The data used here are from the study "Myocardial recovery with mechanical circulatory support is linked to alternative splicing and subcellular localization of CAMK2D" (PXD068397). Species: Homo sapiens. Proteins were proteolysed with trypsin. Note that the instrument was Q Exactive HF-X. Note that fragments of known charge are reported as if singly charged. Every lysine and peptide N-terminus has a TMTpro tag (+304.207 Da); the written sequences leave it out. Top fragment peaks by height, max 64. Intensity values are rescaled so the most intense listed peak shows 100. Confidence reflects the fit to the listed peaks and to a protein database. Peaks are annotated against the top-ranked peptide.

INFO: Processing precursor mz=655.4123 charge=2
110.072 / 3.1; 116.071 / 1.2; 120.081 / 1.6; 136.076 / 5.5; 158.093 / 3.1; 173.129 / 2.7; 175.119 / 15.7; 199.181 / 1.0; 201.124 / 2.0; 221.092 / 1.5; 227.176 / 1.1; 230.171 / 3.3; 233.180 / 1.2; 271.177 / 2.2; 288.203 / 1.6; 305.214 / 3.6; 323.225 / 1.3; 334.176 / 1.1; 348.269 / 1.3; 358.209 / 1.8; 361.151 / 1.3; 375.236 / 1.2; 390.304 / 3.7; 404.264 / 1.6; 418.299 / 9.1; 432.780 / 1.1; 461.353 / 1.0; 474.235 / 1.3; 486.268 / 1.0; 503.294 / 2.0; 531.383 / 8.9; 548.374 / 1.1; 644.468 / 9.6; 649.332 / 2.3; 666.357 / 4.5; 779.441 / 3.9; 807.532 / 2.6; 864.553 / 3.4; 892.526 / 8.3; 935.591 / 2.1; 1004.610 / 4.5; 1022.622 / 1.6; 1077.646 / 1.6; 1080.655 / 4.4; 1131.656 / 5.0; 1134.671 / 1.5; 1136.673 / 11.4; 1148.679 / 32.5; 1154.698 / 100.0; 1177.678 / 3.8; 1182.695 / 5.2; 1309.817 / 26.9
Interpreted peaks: [(175.119, "y1"), (288.203, "y2"), (375.236, "y3"), (503.294, "y5"), (666.357, "y6"), (779.441, "y7"), (892.526, "y8"), (418.299, "b1"), (531.383, "b2"), (644.468, "b3"), (807.532, "b4"), (864.553, "b5"), (935.591, "b6"), (1022.622, "b7"), (158.093, "y1-NH3"), (271.177, "y2-NH3"), (358.209, "y3-NH3"), (486.268, "y5-NH3"), (649.332, "y6-NH3"), (1004.610, "b7-H2O"), (390.304, "a1"), (1309.817, "prec"), (334.176, "int IYG"), (136.076, "Imm-Y"), (305.214, "tag ion")]
ID: LLIYGASIR 99%
Theoretical neutral mass: 1308.8090 Da
Precursor mass error: +0.8 ppm
Matched intensity: 40%
Cleavages seen: 8 of 8
Protein: Immunoglobulin kappa variable 3D-15 (IGKV3D-15, A0A087WSY6)
Protein positions: 66-74
Precursor neutral mass: 1308.810 Da
Residues whose order the peaks leave open: none